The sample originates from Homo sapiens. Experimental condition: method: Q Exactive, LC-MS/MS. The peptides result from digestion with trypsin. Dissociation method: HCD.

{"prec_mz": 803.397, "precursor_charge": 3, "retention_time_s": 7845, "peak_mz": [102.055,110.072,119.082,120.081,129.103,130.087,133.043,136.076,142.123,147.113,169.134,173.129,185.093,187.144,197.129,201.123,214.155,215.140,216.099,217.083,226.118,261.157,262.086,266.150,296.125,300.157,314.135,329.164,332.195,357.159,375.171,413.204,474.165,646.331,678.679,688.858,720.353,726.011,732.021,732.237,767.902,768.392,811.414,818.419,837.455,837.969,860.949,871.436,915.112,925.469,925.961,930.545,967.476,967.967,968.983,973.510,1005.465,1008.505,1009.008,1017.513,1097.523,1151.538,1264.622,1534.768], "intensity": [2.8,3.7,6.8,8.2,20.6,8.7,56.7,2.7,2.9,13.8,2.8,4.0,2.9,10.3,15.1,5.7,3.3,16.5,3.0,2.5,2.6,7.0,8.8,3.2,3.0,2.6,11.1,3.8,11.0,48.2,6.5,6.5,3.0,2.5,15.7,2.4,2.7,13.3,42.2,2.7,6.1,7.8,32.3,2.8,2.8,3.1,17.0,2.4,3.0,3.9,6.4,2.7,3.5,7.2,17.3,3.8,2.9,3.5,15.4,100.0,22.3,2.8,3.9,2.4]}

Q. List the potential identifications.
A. {"LTC[Carbamidomethyl]PSEVSGTILQEREFEANK": 0.99}

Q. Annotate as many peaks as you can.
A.
mz,ion
1017.513,y18++
133.043,C(cam) immonium
357.159,b3-H2O
732.021,y19+++
811.414,y14++
1097.523,y19++
129.103,y1-H2O
968.983,y17++
860.949,y15++
215.140,b2
678.679,y18+++
1009.008,y18-NH3++
197.129,b2-H2O
147.113,y1
314.135,int PSE
332.195,y3
187.144,a2
262.086,int TC[Carbamidomethyl]
130.087,y1-NH3
120.081,F immonium
261.157,y2
413.204,int PSEV
375.171,b3
767.902,y13++
925.469,y16++
1008.505,y18-H2O++
296.125,int PSE-H2O
474.165,int C[Carbamidomethyl]PSE
185.093,int PS
1005.465,y8-NH3
102.055,E immonium
217.083,int SE
1534.768,y13
688.858,y11++